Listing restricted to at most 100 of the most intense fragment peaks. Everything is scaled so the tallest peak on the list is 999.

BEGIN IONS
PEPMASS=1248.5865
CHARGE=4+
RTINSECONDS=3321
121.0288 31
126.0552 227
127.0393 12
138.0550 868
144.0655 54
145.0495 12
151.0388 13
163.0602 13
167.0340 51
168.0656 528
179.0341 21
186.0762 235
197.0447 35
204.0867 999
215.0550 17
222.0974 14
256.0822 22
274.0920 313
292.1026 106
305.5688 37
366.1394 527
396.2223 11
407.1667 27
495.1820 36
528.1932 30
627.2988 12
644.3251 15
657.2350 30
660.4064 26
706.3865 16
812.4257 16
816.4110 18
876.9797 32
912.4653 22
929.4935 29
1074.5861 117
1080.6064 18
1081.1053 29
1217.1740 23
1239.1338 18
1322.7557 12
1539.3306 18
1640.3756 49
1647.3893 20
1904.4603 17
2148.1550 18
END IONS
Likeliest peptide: not identified
Measured neutral mass: 4990.317 Da

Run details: Organism(s): Mus musculus. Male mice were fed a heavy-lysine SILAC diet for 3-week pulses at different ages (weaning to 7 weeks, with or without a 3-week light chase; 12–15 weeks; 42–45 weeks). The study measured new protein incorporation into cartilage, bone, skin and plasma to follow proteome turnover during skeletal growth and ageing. Sample conditions: treatment: pulsed SILAC heavy lysine diet. Proteins were cut into peptides with trypsin. Fragmentation used: HCD.